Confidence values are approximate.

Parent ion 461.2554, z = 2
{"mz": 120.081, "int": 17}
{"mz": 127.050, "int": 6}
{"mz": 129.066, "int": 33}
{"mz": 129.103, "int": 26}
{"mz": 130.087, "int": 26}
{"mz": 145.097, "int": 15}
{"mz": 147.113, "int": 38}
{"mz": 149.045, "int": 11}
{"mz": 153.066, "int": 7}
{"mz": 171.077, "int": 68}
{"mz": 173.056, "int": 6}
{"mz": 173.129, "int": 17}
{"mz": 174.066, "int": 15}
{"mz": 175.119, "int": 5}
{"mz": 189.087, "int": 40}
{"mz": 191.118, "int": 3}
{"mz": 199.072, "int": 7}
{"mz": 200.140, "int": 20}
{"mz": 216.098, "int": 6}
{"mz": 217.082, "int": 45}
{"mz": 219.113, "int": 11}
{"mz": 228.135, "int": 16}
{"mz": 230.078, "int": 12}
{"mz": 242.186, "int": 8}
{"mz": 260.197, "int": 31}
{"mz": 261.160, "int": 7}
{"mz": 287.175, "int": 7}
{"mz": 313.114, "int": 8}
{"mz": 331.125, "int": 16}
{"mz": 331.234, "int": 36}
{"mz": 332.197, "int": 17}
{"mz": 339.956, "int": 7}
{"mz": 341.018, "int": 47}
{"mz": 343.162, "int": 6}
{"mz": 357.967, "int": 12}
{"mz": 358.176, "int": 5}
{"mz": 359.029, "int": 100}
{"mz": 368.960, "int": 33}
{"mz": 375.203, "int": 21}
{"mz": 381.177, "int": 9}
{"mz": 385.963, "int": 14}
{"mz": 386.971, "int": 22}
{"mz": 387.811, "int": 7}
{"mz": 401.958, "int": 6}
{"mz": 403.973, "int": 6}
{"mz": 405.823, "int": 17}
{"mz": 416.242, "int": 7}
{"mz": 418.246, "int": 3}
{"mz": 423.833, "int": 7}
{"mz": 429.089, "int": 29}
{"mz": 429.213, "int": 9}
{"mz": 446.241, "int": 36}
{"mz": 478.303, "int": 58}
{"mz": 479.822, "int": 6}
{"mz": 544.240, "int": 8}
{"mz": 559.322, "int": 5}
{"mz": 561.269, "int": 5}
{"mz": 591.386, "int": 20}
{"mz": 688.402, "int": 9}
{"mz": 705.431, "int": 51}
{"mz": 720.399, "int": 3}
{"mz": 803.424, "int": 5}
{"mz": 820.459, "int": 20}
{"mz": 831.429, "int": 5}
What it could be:
#1 TDNIFAIK (99%)
Molecular formula: C42H68N10O13 | Share of listed intensity explained: 46% | Bond coverage: 7 of 7 | Protein match: Meiotic nuclear division protein 1 homolog (MND1, Q9BWT6) | Species: Homo sapiens | Observed mass: 920.496 Da
Peak labels: imm. F = 120.08, y1-H2O = 129.10, y1-NH3 = 130.09, y1 = 147.11, a2 = 189.09, b2-H2O = 199.07, b2 = 217.08, y2-H2O = 242.19, y2 = 260.20, b3-H2O = 313.11, b3 = 331.13, y3 = 331.23, internal IFA = 332.20, internal DNI = 343.16, internal NIF = 375.20, internal NIFA = 446.24, y4 = 478.30, y5 = 591.39, y6-NH3 = 688.40, y6 = 705.43, y7-NH3 = 803.42, y7 = 820.46

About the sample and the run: Material from Homo sapiens was analysed. Frag. method: HCD.